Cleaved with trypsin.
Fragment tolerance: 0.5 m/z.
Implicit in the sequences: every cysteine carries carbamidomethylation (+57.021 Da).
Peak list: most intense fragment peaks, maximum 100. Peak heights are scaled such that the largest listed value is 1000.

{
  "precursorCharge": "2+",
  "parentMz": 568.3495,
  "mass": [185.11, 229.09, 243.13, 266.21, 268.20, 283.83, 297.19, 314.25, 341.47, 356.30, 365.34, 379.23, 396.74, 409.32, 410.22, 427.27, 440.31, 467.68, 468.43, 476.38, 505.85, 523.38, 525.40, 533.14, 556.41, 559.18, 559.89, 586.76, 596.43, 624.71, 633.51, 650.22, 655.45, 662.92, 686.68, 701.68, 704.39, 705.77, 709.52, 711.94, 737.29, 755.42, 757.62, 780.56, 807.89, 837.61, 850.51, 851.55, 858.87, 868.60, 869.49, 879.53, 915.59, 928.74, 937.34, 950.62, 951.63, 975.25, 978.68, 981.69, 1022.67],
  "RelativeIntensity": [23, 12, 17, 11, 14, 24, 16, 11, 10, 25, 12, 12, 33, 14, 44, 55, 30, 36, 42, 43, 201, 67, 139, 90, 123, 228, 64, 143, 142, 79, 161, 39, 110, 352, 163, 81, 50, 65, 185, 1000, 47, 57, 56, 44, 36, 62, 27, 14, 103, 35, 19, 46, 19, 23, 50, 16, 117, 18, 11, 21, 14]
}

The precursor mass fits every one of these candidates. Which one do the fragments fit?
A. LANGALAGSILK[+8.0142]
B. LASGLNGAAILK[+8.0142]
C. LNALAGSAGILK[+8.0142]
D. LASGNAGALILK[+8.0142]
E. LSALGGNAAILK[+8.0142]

A, peptide LANGALAGSILK[+8.0142]. How many b and y ions does each candidate match? 16 for A, 11 for B, 7 for C, 9 for D and 7 for E.

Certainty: 99%
Assigned peaks:
b2 185.11
b4 356.30
b5-17 410.22
b5 427.27
y4 468.43
y10^2 476.38
b6-17 523.38
y5 525.40
parent-18^2 559.18
y6 596.43
y7 709.52
b9 755.42
y8 780.56
y9 837.61
b10-18 850.51
b10 868.60
b10 iso1 869.49
y10 951.63
b11 981.69